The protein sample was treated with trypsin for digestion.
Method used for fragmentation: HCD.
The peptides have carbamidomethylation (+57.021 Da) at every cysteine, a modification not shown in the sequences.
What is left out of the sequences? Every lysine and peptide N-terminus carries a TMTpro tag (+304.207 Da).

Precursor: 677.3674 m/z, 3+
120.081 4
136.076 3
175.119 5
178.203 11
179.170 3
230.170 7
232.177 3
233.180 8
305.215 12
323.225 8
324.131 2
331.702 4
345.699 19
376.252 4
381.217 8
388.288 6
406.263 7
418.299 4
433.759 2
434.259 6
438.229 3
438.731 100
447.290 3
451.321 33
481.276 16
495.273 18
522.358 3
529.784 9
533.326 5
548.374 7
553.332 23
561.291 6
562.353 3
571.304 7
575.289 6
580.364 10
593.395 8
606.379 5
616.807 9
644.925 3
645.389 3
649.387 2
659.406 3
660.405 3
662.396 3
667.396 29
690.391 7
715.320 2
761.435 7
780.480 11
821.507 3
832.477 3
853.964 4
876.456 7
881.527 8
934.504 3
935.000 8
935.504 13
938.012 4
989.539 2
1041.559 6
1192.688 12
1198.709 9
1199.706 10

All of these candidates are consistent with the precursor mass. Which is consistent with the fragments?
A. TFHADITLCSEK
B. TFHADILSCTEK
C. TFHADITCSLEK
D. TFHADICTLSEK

Answer: D

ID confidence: secure, 99%
Assigned peaks: F immonium (120.081), tag ion (305.215), int(HAD) (324.131), b3++ (345.699), b4++ (381.217), b1+ (406.263), b5++ (438.731), y1+ (451.321), b6++ (495.273), b2+ (553.332), y2-H2O+ (562.353), b7++ (575.289), y2+ (580.364), b8-H2O++ (616.807), y3-H2O+ (649.387), a3+ (662.396), y3+ (667.396), b3+ (690.391), b4+ (761.435), y4+ (780.480), b5+ (876.456), y5+ (881.527), b6+ (989.539), y6+ (1041.559)